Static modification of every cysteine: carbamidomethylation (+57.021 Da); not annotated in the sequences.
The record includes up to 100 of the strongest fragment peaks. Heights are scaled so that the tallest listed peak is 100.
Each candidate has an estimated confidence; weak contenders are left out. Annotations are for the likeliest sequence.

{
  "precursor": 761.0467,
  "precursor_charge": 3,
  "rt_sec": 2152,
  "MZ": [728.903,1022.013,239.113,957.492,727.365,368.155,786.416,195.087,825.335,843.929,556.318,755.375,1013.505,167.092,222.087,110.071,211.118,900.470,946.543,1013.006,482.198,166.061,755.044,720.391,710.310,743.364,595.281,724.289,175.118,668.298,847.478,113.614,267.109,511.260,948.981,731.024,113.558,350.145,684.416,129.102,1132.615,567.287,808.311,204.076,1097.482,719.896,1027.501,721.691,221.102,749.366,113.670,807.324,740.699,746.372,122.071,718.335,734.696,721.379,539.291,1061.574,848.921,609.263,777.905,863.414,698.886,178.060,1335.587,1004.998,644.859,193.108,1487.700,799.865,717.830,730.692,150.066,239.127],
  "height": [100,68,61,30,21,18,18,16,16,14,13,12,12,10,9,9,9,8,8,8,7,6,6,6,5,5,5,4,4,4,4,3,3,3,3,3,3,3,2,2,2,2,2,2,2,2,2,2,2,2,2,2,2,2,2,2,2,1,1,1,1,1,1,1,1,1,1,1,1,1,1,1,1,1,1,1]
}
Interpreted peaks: 728.903 -> y13²⁺, 1022.013 -> y18²⁺, 239.113 -> b2, 957.492 -> y17²⁺, 727.365 -> y19³⁺, 368.155 -> b3, 786.416 -> y14²⁺, 825.335 -> b7, 843.929 -> y15²⁺, 556.318 -> y5, 755.375 -> parent-NH3³⁺, 1013.505 -> y18-NH3²⁺, 110.071 -> imm(H), 211.118 -> a2, 900.470 -> y16²⁺, 946.543 -> y8, 1013.006 -> y18-H2O²⁺, 482.198 -> b4, 755.044 -> parent-H2O³⁺, 720.391 -> y13-NH3²⁺, 710.310 -> b6, 595.281 -> b5, 175.118 -> y1, 668.298 -> b12²⁺, 847.478 -> y7, 267.109 -> internal-HE, 511.260 -> internal-PARAD, 948.981 -> y17-NH3²⁺, 350.145 -> b3-H2O, 684.416 -> y6, 1132.615 -> y10, 567.287 -> a5, 808.311 -> b7-NH3, 719.896 -> y13-H2O²⁺, 221.102 -> b2-H2O, 807.324 -> b7-H2O, 718.335 -> b13²⁺ iso1, 539.291 -> y5-NH3, 1061.574 -> y9, 777.905 -> y14-NH3²⁺, 863.414 -> b15²⁺, 1335.587 -> b12, 644.859 -> y11²⁺, 717.830 -> b13²⁺
Top hit: THENIDDPARADVYKPNLGR, firm, 99%
Modifications: none | Chemical formula: C97H153N31O33 | Precursor mass error: -2.8 ppm | Cleavages seen: 15 of 19 | Residues whose order the peaks leave open: P8-A9, P16-G19

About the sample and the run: Sample details: organism: Brassica napus; material: rapeseed protein isolate; extract: alkaline extraction, acid precipitation, soluble at pH 7.2, ultrafiltration 3 kDa. Cleaved with trypsin. MS2 spectra: HCD, acquired on Orbitrap Exploris 480.